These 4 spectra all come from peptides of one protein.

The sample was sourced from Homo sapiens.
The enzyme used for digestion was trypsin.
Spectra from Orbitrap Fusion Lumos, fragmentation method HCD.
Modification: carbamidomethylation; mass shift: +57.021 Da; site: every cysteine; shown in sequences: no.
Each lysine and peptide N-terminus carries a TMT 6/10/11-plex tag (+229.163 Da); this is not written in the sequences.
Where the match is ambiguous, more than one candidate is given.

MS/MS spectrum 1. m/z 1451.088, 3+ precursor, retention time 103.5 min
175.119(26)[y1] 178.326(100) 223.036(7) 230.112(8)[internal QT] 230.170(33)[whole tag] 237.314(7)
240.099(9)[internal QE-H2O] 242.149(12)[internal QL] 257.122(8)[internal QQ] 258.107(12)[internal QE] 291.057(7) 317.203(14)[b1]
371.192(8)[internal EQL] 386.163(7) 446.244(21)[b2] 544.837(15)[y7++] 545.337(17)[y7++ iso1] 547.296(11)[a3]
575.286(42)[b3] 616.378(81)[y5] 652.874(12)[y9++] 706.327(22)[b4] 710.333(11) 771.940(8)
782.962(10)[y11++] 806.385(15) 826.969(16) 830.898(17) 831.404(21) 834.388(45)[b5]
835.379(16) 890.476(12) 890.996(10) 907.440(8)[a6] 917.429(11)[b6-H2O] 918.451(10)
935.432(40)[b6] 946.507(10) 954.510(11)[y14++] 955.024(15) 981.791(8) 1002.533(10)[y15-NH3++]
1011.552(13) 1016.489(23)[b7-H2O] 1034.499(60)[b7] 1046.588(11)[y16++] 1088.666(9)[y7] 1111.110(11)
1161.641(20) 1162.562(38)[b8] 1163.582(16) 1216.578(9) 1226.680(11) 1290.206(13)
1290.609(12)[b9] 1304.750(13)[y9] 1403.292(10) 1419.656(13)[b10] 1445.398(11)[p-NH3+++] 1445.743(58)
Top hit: SEEMQTVQQEQLLQETQALQQSFLSEKDSLLQR
How sure: 99%
Lower-ranked matches: none close

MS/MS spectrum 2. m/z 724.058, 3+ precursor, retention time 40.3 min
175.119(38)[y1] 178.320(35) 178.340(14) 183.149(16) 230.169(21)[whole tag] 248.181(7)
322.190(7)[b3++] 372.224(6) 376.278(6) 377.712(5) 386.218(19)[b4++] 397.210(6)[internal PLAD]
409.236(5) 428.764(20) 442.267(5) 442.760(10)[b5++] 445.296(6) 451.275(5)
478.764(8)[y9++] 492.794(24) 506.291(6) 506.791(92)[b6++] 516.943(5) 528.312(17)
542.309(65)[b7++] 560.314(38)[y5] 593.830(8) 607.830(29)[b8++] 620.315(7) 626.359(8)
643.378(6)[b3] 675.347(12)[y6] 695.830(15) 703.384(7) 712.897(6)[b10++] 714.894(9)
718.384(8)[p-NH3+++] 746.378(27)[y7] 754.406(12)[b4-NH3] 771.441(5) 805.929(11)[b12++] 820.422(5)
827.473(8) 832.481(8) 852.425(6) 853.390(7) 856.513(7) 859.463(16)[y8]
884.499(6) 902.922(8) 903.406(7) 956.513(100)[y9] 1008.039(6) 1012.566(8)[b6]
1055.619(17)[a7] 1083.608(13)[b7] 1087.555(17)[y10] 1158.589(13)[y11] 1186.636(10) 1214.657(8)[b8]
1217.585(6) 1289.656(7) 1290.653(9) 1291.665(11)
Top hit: RQEQIQAMPLADSQAVR
How sure: 99%
Lower-ranked matches: none close

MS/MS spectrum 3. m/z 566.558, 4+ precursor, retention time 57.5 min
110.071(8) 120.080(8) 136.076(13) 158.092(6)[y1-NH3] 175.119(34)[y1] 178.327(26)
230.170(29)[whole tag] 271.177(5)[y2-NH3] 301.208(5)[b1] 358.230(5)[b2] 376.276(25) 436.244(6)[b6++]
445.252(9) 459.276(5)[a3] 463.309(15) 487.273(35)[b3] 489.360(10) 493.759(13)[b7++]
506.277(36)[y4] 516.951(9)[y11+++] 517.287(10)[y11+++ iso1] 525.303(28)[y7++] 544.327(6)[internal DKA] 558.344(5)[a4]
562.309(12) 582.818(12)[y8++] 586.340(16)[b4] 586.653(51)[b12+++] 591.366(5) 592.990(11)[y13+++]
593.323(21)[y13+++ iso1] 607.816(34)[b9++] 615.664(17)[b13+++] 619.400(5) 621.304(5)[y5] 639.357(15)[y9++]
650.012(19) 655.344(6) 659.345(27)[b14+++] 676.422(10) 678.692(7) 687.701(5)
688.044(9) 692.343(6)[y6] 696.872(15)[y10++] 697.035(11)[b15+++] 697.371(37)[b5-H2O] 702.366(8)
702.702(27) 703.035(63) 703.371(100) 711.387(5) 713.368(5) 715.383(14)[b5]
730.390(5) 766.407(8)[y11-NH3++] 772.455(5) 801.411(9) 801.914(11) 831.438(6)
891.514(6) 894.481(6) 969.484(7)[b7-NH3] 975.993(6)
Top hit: AGEVERDLDKADSMIR
How sure: 99%
Lower-ranked matches: none close

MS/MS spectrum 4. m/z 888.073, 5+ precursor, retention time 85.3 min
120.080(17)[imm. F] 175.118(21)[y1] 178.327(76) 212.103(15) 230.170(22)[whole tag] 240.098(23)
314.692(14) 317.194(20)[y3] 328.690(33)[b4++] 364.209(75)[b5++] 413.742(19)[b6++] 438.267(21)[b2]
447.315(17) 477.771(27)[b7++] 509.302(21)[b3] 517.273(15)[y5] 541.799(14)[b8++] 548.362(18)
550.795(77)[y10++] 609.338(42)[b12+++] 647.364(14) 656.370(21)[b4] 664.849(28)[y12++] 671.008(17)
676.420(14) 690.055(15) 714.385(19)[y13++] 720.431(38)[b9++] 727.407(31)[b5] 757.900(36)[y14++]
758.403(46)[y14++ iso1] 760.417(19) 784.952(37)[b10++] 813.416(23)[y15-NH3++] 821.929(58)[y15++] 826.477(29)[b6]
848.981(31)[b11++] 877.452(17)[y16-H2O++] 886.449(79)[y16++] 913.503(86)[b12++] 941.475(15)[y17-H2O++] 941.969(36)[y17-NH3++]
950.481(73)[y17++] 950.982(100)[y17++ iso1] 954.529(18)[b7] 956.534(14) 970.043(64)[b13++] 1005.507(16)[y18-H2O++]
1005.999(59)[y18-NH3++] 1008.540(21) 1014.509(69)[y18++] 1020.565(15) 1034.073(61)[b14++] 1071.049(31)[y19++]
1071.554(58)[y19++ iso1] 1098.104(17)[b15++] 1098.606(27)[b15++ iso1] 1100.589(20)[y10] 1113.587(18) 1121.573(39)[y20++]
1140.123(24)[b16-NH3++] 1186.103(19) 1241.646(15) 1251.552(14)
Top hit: AHAFAVQQKEQELQQTLQQEQSVLDQLRGEAEAAR
How sure: 99%
Lower-ranked matches: none close

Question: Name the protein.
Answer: Plectin (PLEC, Q15149).